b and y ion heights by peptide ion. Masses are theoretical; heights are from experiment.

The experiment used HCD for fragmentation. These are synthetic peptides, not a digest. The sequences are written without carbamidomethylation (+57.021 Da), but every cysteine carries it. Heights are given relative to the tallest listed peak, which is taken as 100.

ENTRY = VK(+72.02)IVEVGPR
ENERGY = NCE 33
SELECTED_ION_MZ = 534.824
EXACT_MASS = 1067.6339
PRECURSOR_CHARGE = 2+
|| mz || Abund [%] || Ion ||
|| 175.119 || 3 || y1 ||
|| 272.172 || 2 || y2 ||
|| 300.192 || 41 || b2 ||
|| 329.193 || 8 || y3 ||
|| 413.276 || 9 || b3 ||
|| 428.262 || 14 || y4 ||
|| 485.290 || 3 || y8²⁺ ||
|| 512.344 || 1 || b4 ||
|| 557.304 || 17 || y5 ||
|| 641.387 || 1 || b5 ||
|| 656.373 || 53 || y6 ||
|| 769.457 || 100 || y7 ||
|| 969.573 || 13 || y8 ||
$$$$

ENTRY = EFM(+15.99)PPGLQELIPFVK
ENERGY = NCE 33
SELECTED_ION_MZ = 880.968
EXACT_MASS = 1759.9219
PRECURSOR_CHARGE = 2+
|| mz || Abund [%] || Ion ||
|| 147.113 || 14 || y1 ||
|| 246.181 || 26 || y2 ||
|| 277.118 || 16 || b2 ||
|| 393.250 || 8 || y3 ||
|| 424.154 || 24 || b3 ||
|| 490.302 || 100 || y4 ||
|| 603.386 || 8 || y5 ||
|| 620.869 || 20 || y11²⁺ ||
|| 669.395 || 95 || y12²⁺ ||
|| 716.471 || 6 || y6 ||
|| 845.513 || 6 || y7 ||
|| 1086.656 || 5 || y9 ||
|| 1143.677 || 9 || y10 ||
|| 1240.730 || 26 || y11 ||
|| 1337.783 || 70 || y12 ||
$$$$

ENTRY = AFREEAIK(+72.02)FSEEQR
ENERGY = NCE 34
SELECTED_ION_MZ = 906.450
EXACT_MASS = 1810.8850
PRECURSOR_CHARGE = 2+
|| mz || Abund [%] || Ion ||
|| 175.119 || 100 || y1 ||
|| 219.113 || 16 || b2 ||
|| 303.178 || 98 || y2 ||
|| 375.214 || 16 || b3 ||
|| 432.220 || 41 || y3 ||
|| 633.299 || 20 || b5 ||
|| 648.295 || 16 || y5 ||
|| 704.336 || 12 || b6 ||
|| 795.363 || 29 || y6 ||
|| 797.397 || 9 || y12²⁺ ||
|| 817.420 || 30 || b7 ||
|| 995.479 || 49 || y7 ||
|| 1017.536 || 35 || b8 ||
|| 1108.563 || 26 || y8 ||
|| 1164.605 || 11 || b9 ||
|| 1179.600 || 39 || y9 ||
|| 1308.643 || 21 || y10 ||
|| 1380.679 || 30 || b11 ||
|| 1437.686 || 36 || y11 ||
|| 1509.722 || 34 || b12 ||
|| 1637.781 || 11 || b13 ||
$$$$

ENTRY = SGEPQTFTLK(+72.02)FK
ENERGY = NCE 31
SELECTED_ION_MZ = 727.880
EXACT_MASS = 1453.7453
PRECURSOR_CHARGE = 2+
|| mz || Abund [%] || Ion ||
|| 145.061 || 37 || b2 ||
|| 147.113 || 57 || y1 ||
|| 274.103 || 22 || b3 ||
|| 294.181 || 35 || y2 ||
|| 428.252 || 4 || y6²⁺ ||
|| 494.297 || 46 || y3 ||
|| 499.215 || 4 || b5 ||
|| 542.805 || 3 || y8²⁺ ||
|| 591.332 || 100 || y9²⁺ ||
|| 600.262 || 9 || b6 ||
|| 607.381 || 16 || y4 ||
|| 708.429 || 36 || y5 ||
|| 747.331 || 2 || b7 ||
|| 848.378 || 1 || b8 ||
|| 855.497 || 38 || y6 ||
|| 956.545 || 91 || y7 ||
|| 961.463 || 1 || b9 ||
|| 1084.604 || 24 || y8 ||
|| 1181.656 || 43 || y9 ||
$$$$

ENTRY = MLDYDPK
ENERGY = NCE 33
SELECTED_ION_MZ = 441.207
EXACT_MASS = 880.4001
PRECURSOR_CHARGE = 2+
|| mz || Abund [%] || Ion ||
|| 147.113 || 16 || y1 ||
|| 244.166 || 100 || y2 ||
|| 245.132 || 7 || b2 ||
|| 359.193 || 2 || y3 ||
|| 360.159 || 6 || b3 ||
|| 522.256 || 6 || y4 ||
|| 637.283 || 13 || y5 ||
|| 750.367 || 8 || y6 ||
$$$$

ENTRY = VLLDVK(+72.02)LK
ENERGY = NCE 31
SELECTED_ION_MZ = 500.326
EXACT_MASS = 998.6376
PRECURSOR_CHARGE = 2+
|| mz || Abund [%] || Ion ||
|| 147.113 || 22 || y1 ||
|| 213.160 || 71 || b2 ||
|| 260.197 || 10 || y2 ||
|| 326.244 || 1 || b3 ||
|| 394.250 || 5 || y6²⁺ ||
|| 441.271 || 8 || b4 ||
|| 450.792 || 2 || y7²⁺ ||
|| 460.313 || 15 || y3 ||
|| 540.339 || 1 || b5 ||
|| 559.381 || 28 || y4 ||
|| 674.408 || 47 || y5 ||
|| 787.492 || 100 || y6 ||
|| 900.576 || 28 || y7 ||
$$$$

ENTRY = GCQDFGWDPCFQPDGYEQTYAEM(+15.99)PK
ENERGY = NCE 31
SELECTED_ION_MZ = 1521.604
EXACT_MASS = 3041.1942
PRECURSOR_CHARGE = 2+
|| mz || Abund [%] || Ion ||
|| 147.113 || 5 || y1 ||
|| 244.166 || 67 || y2 ||
|| 346.118 || 10 || b3 ||
|| 391.201 || 51 || y3 ||
|| 461.145 || 11 || b4 ||
|| 520.244 || 36 || y4 ||
|| 591.281 || 31 || y5 ||
|| 608.213 || 5 || b5 ||
|| 665.235 || 65 || b6 ||
|| 754.344 || 22 || y6 ||
|| 855.392 || 39 || y7 ||
|| 983.450 || 19 || y8 ||
|| 1112.493 || 14 || y9 ||
|| 1275.556 || 5 || y10 ||
|| 1332.578 || 16 || y11 ||
|| 1498.551 || 3 || b12 ||
|| 1544.657 || 100 || y13 ||
|| 1595.604 || 10 || b13 ||
|| 1672.716 || 3 || y14 ||
$$$$

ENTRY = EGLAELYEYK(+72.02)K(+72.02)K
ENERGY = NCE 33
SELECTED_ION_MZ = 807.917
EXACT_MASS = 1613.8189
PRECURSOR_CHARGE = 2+
|| mz || Abund [%] || Ion ||
|| 147.113 || 45 || y1 ||
|| 187.071 || 25 || b2 ||
|| 300.155 || 15 || b3 ||
|| 347.229 || 36 || y2 ||
|| 371.193 || 72 || b4 ||
|| 500.235 || 100 || b5 ||
|| 547.345 || 7 || y3 ||
|| 710.408 || 18 || y4 ||
|| 839.451 || 8 || y5 ||
|| 1002.514 || 9 || y6 ||
|| 1315.678 || 12 || y9 ||
$$$$